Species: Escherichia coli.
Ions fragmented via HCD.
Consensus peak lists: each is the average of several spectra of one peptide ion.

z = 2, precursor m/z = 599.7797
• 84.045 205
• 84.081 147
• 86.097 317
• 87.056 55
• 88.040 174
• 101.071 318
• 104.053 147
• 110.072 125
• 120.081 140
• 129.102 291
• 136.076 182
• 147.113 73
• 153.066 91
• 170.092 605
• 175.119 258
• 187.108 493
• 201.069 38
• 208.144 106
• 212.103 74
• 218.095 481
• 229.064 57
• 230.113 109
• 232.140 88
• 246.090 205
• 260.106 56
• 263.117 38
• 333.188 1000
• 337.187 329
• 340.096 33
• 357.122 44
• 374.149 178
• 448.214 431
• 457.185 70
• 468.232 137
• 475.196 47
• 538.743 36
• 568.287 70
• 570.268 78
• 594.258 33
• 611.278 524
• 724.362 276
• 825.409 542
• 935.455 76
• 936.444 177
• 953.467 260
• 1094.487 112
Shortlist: {"NMQTLYN[+0.9840]TGR": "99%"}
Mods: deamidation on N7 | Calculated mass: 1197.5448 Da | Intensity explained: 69% | Bonds covered: 8 of 9 | From protein: Fructose-bisphosphate aldolase class 1 (fbaB, P0A991) | Protein positions: 52-61 | Species: Escherichia coli
Annotated peaks:
84.05  immonium Q-NH3
86.10  immonium L/I
87.06  a1
101.07  immonium Q
104.05  immonium M
136.08  immonium Y
175.12  y1
212.10  QT-H2O internal
218.10  a2
229.06  b2-NH3
230.11  QT internal
232.14  y2
246.09  b2
260.11  MQ internal
333.19  y3
357.12  b3-NH3
374.15  b3
448.21  y4
457.19  b4-H2O
468.23  y8-H2O++
475.20  b4
570.27  b5-H2O
611.28  y5
724.36  y6
825.41  y7
935.46  y8-H2O
936.44  y8-NH3
953.47  y8